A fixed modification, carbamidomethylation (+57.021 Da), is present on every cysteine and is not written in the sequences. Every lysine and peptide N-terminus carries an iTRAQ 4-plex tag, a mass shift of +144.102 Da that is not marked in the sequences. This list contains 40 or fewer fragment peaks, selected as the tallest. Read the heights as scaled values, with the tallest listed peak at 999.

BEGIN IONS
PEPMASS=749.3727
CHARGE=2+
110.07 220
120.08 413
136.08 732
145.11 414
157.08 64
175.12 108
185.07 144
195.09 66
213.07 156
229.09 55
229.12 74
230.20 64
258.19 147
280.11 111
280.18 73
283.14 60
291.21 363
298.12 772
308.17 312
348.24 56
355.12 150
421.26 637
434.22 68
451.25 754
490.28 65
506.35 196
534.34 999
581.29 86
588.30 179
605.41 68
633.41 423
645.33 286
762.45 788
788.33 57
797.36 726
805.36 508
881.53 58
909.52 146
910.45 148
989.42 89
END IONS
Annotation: 136.08 imm Y; 797.36 b5; 421.26 b2; 145.11 intact tag; 588.30 y5; 910.45 b6; 258.19 b1; 581.29 b3; 229.12 y2-H2O; 230.20 a1
Peptide call: IYCTDLLNNDL
Probability: 99%
Modifications: only the fixed ones
Bond coverage: 5 of 10
Precursor neutral mass: 1496.731 Da
Order not shown by the fragments: T4-D5, L7-L11

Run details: Species of origin: Mus musculus. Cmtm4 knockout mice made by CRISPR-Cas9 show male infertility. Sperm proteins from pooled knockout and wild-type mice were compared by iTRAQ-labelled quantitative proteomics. The peptides result from digestion with trypsin. Note that the instrument was Q Exactive.